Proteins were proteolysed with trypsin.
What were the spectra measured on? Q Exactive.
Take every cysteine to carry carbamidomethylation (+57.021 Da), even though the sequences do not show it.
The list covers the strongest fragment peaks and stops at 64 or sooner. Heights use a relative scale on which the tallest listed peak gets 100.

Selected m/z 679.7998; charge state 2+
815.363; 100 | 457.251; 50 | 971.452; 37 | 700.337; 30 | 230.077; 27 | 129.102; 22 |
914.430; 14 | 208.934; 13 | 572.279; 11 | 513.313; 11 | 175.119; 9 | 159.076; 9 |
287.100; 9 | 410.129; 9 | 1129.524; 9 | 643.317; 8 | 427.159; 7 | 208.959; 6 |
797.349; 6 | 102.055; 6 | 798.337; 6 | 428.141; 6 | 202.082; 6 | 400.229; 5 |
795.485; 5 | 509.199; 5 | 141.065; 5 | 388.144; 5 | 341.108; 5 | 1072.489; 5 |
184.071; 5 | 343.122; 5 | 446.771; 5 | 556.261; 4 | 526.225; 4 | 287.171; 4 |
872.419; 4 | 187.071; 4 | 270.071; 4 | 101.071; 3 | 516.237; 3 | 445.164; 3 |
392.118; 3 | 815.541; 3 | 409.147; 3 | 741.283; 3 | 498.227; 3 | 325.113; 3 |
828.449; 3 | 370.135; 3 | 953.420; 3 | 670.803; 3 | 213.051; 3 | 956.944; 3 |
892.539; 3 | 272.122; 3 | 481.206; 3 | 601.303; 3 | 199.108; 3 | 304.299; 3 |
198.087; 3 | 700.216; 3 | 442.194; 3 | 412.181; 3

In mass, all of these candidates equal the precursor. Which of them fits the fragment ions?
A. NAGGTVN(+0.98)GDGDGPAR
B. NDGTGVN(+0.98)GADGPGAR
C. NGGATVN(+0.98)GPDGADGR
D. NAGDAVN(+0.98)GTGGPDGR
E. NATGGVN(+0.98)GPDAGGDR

B = NDGTGVN(+0.98)GADGPGAR. Matching b and y ions: 3 for A, 14 for B, 1 for C, 1 for D and 1 for E.

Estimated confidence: 99%
What each peak is: 141.065 = internal-GT-H2O, 159.076 = internal-GT, 175.119 = y1, 187.071 = internal-AD, 202.082 = a2, 213.051 = b2-NH3, 230.077 = b2, 270.071 = b3-NH3, 272.122 = internal-GVN(+0.98), 287.100 = b3, 370.135 = b4-H2O, 388.144 = b4, 400.229 = y4, 427.159 = b5-H2O, 428.141 = b5-NH3, 445.164 = b5, 457.251 = y5, 526.225 = b6-H2O, 556.261 = y13-H2O++, 572.279 = y6, 643.317 = y7, 700.337 = y8, 797.349 = y9-H2O, 798.337 = y9-NH3, 815.363 = y9, 914.430 = y10, 971.452 = y11, 1129.524 = y13